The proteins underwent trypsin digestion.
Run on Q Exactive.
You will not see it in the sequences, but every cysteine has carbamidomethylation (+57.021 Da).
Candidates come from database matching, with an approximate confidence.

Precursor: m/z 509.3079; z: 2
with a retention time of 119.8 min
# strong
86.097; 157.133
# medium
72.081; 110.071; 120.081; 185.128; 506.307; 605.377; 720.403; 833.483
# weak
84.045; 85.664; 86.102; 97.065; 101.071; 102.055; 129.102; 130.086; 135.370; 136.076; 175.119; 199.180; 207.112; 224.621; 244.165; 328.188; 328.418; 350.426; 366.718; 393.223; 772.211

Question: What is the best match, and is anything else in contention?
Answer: AIIDVLAFR
Certainty: 99%

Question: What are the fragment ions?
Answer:
- 72.081: Imm-V
- 86.097: Imm-L/I
- 120.081: Imm-F
- 157.133: a2
- 175.119: y1
- 185.128: b2
- 328.188: int. IDV
- 393.223: y3
- 506.307: y4
- 605.377: y5
- 720.403: y6
- 833.483: y7

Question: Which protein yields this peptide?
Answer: Annexin (MEDL_5833, A0A8S3Q2H6), residues 35 to 43.

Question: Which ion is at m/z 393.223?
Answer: The peak at m/z 393.223 comes from y3, that is, the last 3 residues (AFR), charge 1+.

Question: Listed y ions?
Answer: y1, y3, y4, y5, y6 and y7.

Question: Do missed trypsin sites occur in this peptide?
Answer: No missed sites.